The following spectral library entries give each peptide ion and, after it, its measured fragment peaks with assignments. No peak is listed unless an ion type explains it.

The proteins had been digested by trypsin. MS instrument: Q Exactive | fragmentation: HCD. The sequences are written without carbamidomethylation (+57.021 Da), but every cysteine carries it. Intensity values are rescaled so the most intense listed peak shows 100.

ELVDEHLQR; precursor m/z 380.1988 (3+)
-----
84.045;19 (immonium E-H2O)
86.097;100 (immonium L/I)
102.055;8 (a(1))
110.071;18 (immonium H)
158.092;6 (y(1)-NH3)
175.118;32 (y(1))
215.137;18 (a(2))
225.122;8 (b(2)-H2O)
277.163;54 (y(4)++)
303.176;20 (y(2))
332.678;26 (y(5)-H2O++)
341.683;23 (y(5)++)
382.134;10 (int DEH)
390.191;10 (y(6)-H2O++)
399.197;100 (y(6)++)
416.259;37 (y(3))
439.723;5 (y(7)-H2O++)
448.730;63 (y(7)++)
553.318;22 (y(4))
682.357;9 (y(5))
797.386;16 (y(6))
-----
Probability: 0.99

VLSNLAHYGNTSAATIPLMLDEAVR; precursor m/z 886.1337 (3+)
-----
183.148;5 (int IP-CO)
185.164;4 (a(2))
201.124;3 (int LS)
211.143;6 (int IP)
213.160;3 (b(2))
245.129;3 (int LM)
474.266;4 (y(4))
522.280;13 (y(9)++)
577.291;3 (b(11)-NH3++)
589.289;5 (y(5))
620.307;4 (b(12)-H2O++)
655.825;9 (b(13)-H2O++)
664.838;3 (b(13)++)
700.341;4 (b(14)++)
702.379;5 (y(6))
741.868;16 (b(15)-H2O++)
750.873;4 (b(15)++)
798.920;3 (b(16)-NH3++)
833.416;10 (y(7))
946.505;3 (y(8))
1043.551;100 (y(9))
1069.540;3 (b(10))
1156.646;5 (y(10))
1170.604;3 (b(11))
1257.672;6 (y(11))
1328.681;4 (b(13))
1399.736;4 (y(13))
1482.728;8 (b(15)-H2O)
1500.762;3 (b(15))
1596.820;3 (b(16)-NH3)
1613.825;4 (b(16))
-----
Probability: 0.90

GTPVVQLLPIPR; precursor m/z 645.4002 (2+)
-----
131.081;7 (a(2))
159.076;9 (b(2))
169.133;53 (int PV-CO)
175.118;16 (y(1))
197.128;55 (int PV)
228.133;10 (a(3))
238.117;17 (b(3)-H2O)
255.147;6 (y(2)-NH3)
256.127;9 (b(3))
272.171;26 (y(2))
296.195;25 (int PVV)
327.201;11 (a(4))
341.216;6 (int VQL)
355.195;18 (b(4))
424.254;18 (int PVVQ)
436.254;9 (b(5)-H2O)
454.260;10 (b(5))
482.307;100 (y(4))
537.339;15 (int PVVQL)
566.363;79 (y(10)++)
595.389;57 (y(5))
636.399;7 (precursor-H2O++)
650.425;11 (int PVVQLL)
677.394;5 (b(7)-H2O)
695.409;5 (b(7))
708.473;48 (y(6))
819.512;5 (y(7)-NH3)
836.531;81 (y(7))
935.599;74 (y(8))
1034.668;12 (y(9))
1131.719;14 (y(10))
-----
Probability: 0.99

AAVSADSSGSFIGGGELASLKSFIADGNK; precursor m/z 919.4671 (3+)
-----
240.134;10 (int AVS-H2O)
242.149;49 (b(3))
258.145;8 (int AVS)
272.161;11 (int LAS)
274.100;15 (int SAD)
301.151;13 (y(3)-NH3)
311.170;24 (b(4)-H2O)
318.176;40 (y(3))
329.180;25 (b(4))
361.137;9 (int SADS)
373.168;15 (int VSAD)
382.207;16 (b(5)-H2O)
400.221;12 (b(5))
433.203;11 (y(4))
504.237;21 (y(5))
515.245;12 (b(6))
602.274;12 (b(7))
803.925;14 (y(16)++)
804.426;17 (y(16)++ 13C)
832.432;76 (y(17)++)
851.422;26 (y(8))
888.975;43 (y(18)++)
962.513;40 (y(19)++)
979.518;15 (y(9))
1006.025;28 (y(20)++)
1025.519;9 (y(21)-H2O++)
1034.535;88 (y(21)++)
1069.054;8 (y(22)-H2O++)
1069.525;15 (y(22)-NH3++)
1078.051;62 (y(22)++)
1112.565;9 (y(23)-H2O++)
1121.565;65 (y(23)++)
1170.077;15 (y(24)-H2O++)
1179.083;100 (y(24)++)
1205.605;8 (y(25)-H2O++)
1214.603;43 (y(25)++)
1249.117;18 (y(26)-H2O++)
1250.662;22 (y(12))
1258.121;90 (y(26)++)
1307.663;13 (y(27)++)
1334.639;10 (y(28)-NH3++)
1363.748;11 (y(13))
1663.854;37 (y(17))
-----
Probability: 0.90